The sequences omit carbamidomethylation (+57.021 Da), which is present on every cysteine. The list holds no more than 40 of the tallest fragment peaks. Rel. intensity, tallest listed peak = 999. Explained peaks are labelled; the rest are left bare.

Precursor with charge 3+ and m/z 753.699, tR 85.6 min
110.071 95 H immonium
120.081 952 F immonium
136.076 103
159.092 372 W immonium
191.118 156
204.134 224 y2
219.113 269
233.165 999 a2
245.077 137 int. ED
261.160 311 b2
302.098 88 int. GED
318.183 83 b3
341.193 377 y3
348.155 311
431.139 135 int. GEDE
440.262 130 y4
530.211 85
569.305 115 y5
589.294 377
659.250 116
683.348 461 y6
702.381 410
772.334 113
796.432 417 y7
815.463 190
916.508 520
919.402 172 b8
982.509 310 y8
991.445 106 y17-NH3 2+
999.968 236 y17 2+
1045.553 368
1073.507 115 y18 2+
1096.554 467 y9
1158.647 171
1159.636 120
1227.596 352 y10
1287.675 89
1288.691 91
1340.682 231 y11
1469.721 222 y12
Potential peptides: {"IFGEDEVELMNWLNEVHGK": 0.99}
Modifications: none; Matched intensity: 67%; Cleavages seen: 14 of 18; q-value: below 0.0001; Order not shown by the fragments: E4-V7, G18-K19
Apparently also in the isolation window: FAELETILGDIER, charge 2, m/z 753.40; its peaks: 219.113 = b2; 348.155 = b3; 589.294 = y5; 702.381 = y6; 815.463 = y7; 916.508 = y8; 1045.553 = y9; 1287.675 = y11

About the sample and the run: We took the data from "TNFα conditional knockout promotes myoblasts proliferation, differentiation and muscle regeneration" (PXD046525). Biological source: Mus musculus. Sample details: material: primary myoblasts; genotype: floxed control (Tnf flox); time: 2 days differentiation; extract: nuclear protein fraction. Proteins were cut into peptides with trypsin. Instrument used: Orbitrap Exploris 480. Fragmentation used: HCD.